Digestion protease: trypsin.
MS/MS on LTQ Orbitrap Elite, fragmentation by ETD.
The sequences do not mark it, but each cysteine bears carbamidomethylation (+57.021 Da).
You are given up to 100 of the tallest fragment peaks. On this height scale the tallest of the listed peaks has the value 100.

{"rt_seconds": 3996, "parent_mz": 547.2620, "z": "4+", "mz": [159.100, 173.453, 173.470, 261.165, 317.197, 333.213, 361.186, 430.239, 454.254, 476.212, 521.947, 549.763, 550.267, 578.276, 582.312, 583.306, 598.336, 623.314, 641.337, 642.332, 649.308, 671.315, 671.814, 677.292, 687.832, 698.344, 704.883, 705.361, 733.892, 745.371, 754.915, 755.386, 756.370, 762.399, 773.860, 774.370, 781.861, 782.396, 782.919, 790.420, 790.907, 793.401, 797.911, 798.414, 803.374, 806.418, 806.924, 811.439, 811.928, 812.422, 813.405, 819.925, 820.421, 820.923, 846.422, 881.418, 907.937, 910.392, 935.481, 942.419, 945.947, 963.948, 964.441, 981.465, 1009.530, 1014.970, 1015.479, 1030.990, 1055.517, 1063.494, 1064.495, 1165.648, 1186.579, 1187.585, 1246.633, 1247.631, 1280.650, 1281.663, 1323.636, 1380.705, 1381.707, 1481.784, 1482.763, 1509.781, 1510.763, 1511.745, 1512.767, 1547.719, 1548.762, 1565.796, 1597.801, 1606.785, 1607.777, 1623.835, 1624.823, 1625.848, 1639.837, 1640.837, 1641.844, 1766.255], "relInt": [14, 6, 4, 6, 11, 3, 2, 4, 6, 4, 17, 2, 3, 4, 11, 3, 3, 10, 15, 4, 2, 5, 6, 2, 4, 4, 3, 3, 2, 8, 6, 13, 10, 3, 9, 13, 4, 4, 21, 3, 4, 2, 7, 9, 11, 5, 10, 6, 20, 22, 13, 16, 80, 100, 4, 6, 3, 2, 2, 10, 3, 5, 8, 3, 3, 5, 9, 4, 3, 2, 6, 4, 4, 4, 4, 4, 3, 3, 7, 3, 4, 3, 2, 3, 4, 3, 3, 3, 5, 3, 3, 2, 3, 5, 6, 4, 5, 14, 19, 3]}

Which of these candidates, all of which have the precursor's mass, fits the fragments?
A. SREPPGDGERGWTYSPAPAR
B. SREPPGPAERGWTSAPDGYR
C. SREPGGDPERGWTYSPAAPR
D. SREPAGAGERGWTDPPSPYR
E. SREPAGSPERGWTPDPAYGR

A fits best. In terms of matched c and z ions, the counts are 17 for A, 6 for B, 14 for C, 4 for D and 4 for E.

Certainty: 99%
Interpreted peaks:
ion	m/z
z1	159.100
c2	261.165
c10^2+	549.763
c10^2+ M+1	550.267
c11^2+	578.276
z6	582.312
c5-H	583.306
z11^2+	623.314
c6	641.337
c12^2+	671.315
c12^2+ M+1	671.814
z12^2+	687.832
z7	745.371
c7	756.370
z14^2+	773.860
c14^2+	803.374
z8	846.422
c9	942.419
z18^2+	963.948
c19^2+	1014.970
c19^2+ M+1	1015.479
z11+H	1246.633
z11+H M+1	1247.631
z14+H	1547.719